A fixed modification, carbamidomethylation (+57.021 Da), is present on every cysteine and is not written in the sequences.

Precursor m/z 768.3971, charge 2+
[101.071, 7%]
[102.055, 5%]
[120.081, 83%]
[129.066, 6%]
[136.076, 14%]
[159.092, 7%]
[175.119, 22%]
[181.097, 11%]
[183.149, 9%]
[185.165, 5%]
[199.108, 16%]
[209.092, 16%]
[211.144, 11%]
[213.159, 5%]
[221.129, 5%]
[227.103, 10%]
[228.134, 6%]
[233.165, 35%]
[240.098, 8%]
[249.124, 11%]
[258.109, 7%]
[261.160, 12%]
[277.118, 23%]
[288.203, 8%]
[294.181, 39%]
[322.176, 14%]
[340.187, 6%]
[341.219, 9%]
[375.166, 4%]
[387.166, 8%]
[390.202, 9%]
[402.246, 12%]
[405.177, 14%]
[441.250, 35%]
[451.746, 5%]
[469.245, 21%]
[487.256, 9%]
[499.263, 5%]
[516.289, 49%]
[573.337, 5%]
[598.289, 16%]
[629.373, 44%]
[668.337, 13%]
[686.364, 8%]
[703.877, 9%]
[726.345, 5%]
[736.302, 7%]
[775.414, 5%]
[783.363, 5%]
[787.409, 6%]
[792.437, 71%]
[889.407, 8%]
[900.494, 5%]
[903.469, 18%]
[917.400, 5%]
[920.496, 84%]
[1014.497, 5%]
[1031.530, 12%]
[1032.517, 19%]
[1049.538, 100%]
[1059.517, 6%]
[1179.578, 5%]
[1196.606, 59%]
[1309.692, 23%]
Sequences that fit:
1. EPLFEQYINNLR [0.99]
Mods: none
Formula: C70H106N18O21
Precursor error: +1.1 ppm
Bonds covered: 11 of 11
Matched peaks:
- 101.071: Q immonium
- 102.055: a1
- 120.081: F immonium
- 136.076: Y immonium
- 175.119: y1
- 183.149: int. PL-28
- 199.108: a2
- 209.092: b2-18
- 211.144: int. PL
- 227.103: b2
- 228.134: int. IN
- 233.165: int. LF-28
- 240.098: int. EQ-18
- 249.124: int. FE-28
- 258.109: int. EQ
- 261.160: int. LF
- 277.118: int. FE
- 288.203: y2
- 322.176: b3-18
- 340.187: b3
- 387.166: int. FEQ-18
- 390.202: int. LFE
- 402.246: y3
- 405.177: int. FEQ
- 469.245: b4-18
- 487.256: b4
- 499.263: y4-17
- 516.289: y4
- 598.289: b5-18
- 629.373: y5
- 703.877: y11^2
- 726.345: b6-18
- 775.414: y6-17
- 792.437: y6
- 889.407: b7-18
- 903.469: y7-17
- 920.496: y7
- 1031.530: y8-18
- 1032.517: y8-17
- 1049.538: y8
- 1179.578: y9-17
- 1196.606: y9
- 1309.692: y10

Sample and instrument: The sample derives from Homo sapiens. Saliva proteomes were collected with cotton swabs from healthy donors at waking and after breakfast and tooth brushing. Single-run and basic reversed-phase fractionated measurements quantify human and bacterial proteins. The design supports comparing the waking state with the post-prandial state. Recorded for this sample: material: saliva; clinical group: healthy; fraction: 2. Precursors were fragmented using HCD.